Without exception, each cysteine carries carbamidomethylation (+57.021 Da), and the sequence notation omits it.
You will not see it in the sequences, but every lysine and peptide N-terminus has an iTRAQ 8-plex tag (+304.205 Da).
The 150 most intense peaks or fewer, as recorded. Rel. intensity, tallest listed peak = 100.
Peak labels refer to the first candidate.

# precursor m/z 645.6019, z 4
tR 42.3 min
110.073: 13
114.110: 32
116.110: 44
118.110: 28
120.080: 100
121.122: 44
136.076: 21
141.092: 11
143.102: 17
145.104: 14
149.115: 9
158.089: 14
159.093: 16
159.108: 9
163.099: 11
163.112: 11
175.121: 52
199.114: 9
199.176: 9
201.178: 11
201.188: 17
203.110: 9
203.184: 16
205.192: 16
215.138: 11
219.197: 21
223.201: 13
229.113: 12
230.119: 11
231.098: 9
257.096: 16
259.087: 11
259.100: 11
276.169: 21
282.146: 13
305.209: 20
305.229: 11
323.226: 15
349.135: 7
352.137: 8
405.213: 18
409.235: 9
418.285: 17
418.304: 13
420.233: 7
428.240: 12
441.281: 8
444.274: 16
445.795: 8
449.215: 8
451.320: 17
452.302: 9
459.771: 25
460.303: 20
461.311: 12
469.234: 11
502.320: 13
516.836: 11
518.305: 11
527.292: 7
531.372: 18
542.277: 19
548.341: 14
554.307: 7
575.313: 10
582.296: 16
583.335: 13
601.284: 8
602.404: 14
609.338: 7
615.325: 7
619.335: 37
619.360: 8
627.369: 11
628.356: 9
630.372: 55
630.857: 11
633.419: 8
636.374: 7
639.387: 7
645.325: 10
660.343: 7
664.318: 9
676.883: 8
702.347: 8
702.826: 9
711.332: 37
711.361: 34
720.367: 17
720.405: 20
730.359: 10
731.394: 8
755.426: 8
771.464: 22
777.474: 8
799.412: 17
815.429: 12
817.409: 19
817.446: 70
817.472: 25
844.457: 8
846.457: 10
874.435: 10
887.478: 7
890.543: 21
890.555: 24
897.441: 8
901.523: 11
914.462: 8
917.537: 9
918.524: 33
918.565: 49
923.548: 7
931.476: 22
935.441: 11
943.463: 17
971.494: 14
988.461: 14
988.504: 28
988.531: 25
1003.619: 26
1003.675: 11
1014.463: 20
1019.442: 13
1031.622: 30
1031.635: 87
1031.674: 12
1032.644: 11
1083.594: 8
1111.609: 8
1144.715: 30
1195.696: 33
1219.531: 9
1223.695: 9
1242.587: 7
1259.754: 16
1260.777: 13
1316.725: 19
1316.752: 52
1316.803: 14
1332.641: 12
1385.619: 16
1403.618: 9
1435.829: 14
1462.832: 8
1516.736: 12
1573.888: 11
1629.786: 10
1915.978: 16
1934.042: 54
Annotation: 114.110 [reporter]; 116.110 [reporter]; 118.110 [reporter]; 121.122 [reporter]; 158.089 [y1-NH3+]; 175.121 [y1+]; 203.110 [y3++]; 276.169 [y2+]; 405.213 [y3+]; 459.771 [b6++]; 619.335 [y5+]; 630.372 [b9++]; 771.464 [b5+]; 817.446 [y7+]; 901.523 [b6-NH3+]; 914.462 [y8-NH3+]; 931.476 [y8+]; 971.494 [y9-NH3+]; 988.504 [y9+]; 1031.635 [b7+]; 1032.644 [b7+ isotope]; 1144.715 [b8+]; 1259.754 [b9+]; 1316.752 [b10+]; 1573.888 [b12-H2O+]
Suggested sequence: RPVGGFLLDGFQGNPTTLETR (99%)
Calculated monoisotopic mass: 2578.3810 Da
Mass error: -1.0 ppm
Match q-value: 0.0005
Source protein: Queuine tRNA-ribosyltransferase accessory subunit 2 (QTRT2, A0ABI7XN77)
Protein positions: 212-232
Organism: Felis catus

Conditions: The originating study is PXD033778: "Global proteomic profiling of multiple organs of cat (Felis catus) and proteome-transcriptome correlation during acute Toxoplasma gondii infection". The analysed material came from Felis catus. Conditions of this sample: time: 7 days post-infection. Proteolysis was carried out with trypsin. Instrument = TripleTOF 5600.